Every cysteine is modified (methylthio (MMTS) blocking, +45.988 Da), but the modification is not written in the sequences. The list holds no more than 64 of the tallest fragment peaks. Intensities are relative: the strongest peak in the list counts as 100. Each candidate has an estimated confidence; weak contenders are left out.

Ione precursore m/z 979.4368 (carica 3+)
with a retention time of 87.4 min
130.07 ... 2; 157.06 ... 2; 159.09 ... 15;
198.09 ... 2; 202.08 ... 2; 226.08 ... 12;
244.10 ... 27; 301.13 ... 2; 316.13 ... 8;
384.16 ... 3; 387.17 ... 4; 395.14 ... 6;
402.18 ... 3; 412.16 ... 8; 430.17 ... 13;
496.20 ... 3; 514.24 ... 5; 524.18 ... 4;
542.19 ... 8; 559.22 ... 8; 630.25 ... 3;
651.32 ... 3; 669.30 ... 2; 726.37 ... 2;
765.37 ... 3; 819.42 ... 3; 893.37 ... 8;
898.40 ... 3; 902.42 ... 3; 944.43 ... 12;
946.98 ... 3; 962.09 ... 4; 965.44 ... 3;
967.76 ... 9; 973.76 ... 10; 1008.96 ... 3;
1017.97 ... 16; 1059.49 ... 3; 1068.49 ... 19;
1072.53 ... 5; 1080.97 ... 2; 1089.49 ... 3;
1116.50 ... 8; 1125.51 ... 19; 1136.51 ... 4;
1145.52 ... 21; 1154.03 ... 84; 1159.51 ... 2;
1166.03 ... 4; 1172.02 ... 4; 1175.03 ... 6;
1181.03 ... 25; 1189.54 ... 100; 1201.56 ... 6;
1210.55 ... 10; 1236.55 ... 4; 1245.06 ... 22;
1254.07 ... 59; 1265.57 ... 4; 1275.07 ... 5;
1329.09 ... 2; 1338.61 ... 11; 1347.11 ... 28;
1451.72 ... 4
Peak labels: 159.09 (Imm-W) | 226.08 (b2-H2O) | 244.10 (b2) | 301.13 (NW internal) | 316.13 (WE internal) | 387.17 (WEA internal) | 402.18 (a3) | 412.16 (b3-H2O) | 430.17 (b3) | 542.19 (b4-NH3) | 559.22 (b4) | 630.25 (b5) | 651.32 (y5) | 765.37 (y6) | 819.42 (y14^2) | 898.40 (y23^3) | 902.42 (y7) | 944.43 (y16^2) | 973.76 (precursor-NH3^3) | 1008.96 (y17-H2O^2) | 1017.97 (y17^2) | 1059.49 (y18-H2O^2) | 1068.49 (y18^2) | 1072.53 (y9) | 1125.51 (y19^2) | 1145.52 (y20-NH3^2) | 1154.03 (y20^2) | 1181.03 (y21-NH3^2) | 1189.54 (y21^2) | 1245.06 (y22-H2O^2) | 1254.07 (y22^2) | 1347.11 (y23^2) | 1451.72 (y12)
Matches:
1. [Acetyl]-SNWEAGNTFTCSVLHEGLHNHHTEK (prob. 0.80)
Precursor neutral mass: 2935.289 Da

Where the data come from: The sample was digested using trypsin. These spectra were measured on LTQ Orbitrap Elite.